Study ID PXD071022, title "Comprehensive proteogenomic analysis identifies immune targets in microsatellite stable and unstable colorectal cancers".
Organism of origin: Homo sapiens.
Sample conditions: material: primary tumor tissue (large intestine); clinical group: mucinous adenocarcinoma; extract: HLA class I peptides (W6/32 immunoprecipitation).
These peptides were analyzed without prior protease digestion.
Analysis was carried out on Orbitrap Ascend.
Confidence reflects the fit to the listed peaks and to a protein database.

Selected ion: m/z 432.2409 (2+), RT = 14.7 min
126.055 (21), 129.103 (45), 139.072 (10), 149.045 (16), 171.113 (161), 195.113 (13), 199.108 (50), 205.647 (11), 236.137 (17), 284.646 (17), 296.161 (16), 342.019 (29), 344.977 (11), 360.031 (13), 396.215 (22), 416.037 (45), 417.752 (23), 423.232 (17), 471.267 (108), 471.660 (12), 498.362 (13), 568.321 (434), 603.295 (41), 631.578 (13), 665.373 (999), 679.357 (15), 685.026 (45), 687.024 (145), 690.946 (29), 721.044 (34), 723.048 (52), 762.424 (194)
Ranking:
#1 TPPPPGRAA	high, 99%
Modifications: none; Chemical formula: C38H62N12O11; Matched intensity: 75%; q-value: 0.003; Source protein: Semaphorin-7A (SEMA7A, O75326); Organism: Homo sapiens; Measured neutral mass: 862.467 Da; Order taken from the database: P5-A9
Fragment assignments: 665.373 -> y7 | 568.321 -> y6 | 762.424 -> y8 | 171.113 -> a2 | 471.267 -> y5 | 199.108 -> b2 | 423.232 -> prec-H2O^2+ | 236.137 -> y5^2+ | 296.161 -> b3 | 195.113 -> internal PP